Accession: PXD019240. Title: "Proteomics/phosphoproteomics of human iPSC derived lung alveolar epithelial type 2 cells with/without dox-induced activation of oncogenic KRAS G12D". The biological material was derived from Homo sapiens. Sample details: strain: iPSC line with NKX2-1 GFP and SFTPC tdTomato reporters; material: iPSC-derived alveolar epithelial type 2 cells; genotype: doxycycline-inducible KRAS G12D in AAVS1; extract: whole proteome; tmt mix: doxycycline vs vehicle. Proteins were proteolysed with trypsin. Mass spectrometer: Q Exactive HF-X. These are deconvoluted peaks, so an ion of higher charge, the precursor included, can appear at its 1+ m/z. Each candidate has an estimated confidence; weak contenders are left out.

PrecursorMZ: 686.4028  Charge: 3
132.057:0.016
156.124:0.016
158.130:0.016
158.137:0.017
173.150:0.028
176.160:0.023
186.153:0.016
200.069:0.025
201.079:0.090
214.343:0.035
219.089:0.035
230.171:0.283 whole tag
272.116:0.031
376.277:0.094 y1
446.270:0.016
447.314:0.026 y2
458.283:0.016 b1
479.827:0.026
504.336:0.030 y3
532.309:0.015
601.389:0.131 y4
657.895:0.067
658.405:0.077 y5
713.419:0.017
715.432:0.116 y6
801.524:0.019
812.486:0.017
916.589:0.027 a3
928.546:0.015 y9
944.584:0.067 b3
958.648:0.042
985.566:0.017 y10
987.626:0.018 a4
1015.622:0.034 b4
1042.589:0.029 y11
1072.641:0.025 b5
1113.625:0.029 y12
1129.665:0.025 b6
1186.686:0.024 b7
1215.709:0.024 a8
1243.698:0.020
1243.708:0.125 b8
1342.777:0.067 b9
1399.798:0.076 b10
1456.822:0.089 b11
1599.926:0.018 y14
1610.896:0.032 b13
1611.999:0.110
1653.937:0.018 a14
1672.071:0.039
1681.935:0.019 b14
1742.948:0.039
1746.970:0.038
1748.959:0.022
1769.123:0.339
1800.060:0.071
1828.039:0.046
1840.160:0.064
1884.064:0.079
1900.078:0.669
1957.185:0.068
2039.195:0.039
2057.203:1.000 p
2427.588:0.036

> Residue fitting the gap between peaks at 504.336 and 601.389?
The step is 97.053; proline (P) has residue mass 97.053 and matches it.

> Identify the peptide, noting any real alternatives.
(tmt)-K(succ)K(tmt)EAGGGGVGGPGAK(tmt)
Confidence: 0.90

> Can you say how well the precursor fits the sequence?
We calculate m/z 686.4035, so the error is -1.0 ppm.

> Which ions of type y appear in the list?
y1, y2, y3, y4, y5, y6, y9, y10, y11, y12 and y14.

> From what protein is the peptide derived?
SERPINE1 mRNA-binding protein 1 (SERBP1, Q8NC51), residues 38 to 52.

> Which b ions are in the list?
b1, b3, b4, b5, b6, b7, b8, b9, b10, b11, b13 and b14.